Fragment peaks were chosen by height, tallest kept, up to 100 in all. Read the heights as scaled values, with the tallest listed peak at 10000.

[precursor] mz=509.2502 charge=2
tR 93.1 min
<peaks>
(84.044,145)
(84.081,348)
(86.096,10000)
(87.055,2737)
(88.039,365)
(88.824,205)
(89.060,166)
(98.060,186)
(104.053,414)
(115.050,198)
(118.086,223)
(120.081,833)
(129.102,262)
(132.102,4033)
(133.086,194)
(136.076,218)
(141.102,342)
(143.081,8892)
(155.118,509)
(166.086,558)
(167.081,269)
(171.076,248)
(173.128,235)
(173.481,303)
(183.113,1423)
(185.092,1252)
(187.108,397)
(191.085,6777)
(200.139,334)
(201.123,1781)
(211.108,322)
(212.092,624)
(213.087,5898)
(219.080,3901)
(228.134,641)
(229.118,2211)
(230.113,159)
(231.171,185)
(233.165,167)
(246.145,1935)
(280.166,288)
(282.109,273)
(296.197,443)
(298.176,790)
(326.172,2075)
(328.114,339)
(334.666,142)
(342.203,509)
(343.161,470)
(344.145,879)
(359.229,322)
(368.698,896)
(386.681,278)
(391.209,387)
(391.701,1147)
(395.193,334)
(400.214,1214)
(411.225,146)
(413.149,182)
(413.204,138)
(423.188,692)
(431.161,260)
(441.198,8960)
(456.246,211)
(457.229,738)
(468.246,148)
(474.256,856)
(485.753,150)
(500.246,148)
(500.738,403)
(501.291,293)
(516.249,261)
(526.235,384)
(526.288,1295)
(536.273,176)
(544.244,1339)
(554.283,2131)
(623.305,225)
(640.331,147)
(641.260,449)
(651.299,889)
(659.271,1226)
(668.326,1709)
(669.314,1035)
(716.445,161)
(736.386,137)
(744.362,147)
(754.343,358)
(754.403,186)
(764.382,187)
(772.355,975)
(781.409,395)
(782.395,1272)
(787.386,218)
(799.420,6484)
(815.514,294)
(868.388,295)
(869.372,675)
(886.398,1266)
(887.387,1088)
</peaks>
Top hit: SMPDIDLNL
Confidence: 0.50
Next best: SMPDLDLNL 0.50
I/L variants: identical fragment masses.
Precursor neutral mass: 1016.486 Da
Fragment annotation for the first candidate: imm(L/I) = 86.096; imm(N) = 87.055; imm(D) = 88.039; imm(M) = 104.053; y1 = 132.102; int. PD-CO = 185.092; a2 = 191.085; int. PD = 213.087; b2 = 219.080; y2-H2O = 228.134; y2-NH3 = 229.118; y2 = 246.145; int. PDI = 326.172; y3-NH3 = 342.203; int. DLN = 343.161; int. DID = 344.145; y3 = 359.229; b4-H2O = 413.149; b4 = 431.161; int. PDID = 441.198; y4-H2O = 456.246; y4-NH3 = 457.229; y4 = 474.256; parent-H2O^2 = 500.246; parent-NH3^2 = 500.738; a5 = 516.249; b5-H2O = 526.235; b5 = 544.244; int. PDIDL = 554.283; b6-H2O = 641.260; b6 = 659.271; int. PDIDLN = 668.326; a7 = 744.362; b7-H2O = 754.343; b7 = 772.355; y7-H2O = 781.409; y7-NH3 = 782.395; y7 = 799.420; b8-H2O = 868.388; b8-NH3 = 869.372; b8 = 886.398

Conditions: This sample is of Homo sapiens origin. Sample conditions: run type: fraction series; strain: SK-N-MC expressing HLA-A*02:01; material: cells; health: Ewing sarcoma; treatment: interferon gamma; dose: 100 IU/mL; time: 24 h; extract: HLA class I peptides (bb7.2 immunoprecipitation); fraction: 6. Prep note: protease digestion skipped. Instrument used: Orbitrap Fusion. Fragmentation used: HCD.